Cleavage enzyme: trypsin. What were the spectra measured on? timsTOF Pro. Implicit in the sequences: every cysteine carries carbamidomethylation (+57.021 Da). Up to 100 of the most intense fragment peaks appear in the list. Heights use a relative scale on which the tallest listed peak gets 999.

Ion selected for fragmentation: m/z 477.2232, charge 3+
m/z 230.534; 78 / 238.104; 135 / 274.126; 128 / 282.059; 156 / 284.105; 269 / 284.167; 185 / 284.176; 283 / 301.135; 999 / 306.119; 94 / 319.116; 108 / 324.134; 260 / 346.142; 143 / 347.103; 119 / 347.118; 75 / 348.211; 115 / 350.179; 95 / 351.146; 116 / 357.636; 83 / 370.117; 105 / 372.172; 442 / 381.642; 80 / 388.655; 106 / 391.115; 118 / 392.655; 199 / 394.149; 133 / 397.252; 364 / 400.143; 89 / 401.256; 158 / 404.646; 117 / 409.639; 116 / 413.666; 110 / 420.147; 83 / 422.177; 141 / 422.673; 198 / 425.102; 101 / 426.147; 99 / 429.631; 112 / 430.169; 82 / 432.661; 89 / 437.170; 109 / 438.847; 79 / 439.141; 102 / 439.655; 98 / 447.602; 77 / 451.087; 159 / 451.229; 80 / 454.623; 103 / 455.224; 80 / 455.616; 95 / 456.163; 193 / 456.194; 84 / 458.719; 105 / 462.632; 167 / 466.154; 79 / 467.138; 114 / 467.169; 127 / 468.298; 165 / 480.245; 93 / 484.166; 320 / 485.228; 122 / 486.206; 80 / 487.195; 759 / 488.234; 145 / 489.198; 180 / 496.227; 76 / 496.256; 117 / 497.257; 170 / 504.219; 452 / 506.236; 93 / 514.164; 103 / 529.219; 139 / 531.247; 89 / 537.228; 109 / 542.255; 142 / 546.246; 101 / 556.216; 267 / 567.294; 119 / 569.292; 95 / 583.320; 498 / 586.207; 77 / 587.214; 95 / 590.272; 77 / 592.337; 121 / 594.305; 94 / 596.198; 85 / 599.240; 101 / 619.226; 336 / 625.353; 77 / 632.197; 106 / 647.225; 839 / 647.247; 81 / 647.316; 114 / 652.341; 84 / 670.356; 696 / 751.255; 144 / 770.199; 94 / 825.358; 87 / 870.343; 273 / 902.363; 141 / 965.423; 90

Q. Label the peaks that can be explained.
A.
- 284.176: y2+
- 301.135: b2+
- 324.134: int HAD
- 347.103: int ADC
- 372.172: b3+
- 397.252: y3+
- 468.298: y4+
- 484.166: int HADC
- 487.195: b4+
- 583.320: y5+
- 647.225: b5+
- 652.341: y6-H2O+
- 670.356: y6+

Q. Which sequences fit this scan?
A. YHADCISDALHK
Chance of being right: 0.99

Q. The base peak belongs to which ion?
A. The peak at m/z 301.135 is b2+: the first 2 residues (YH), charge 1+.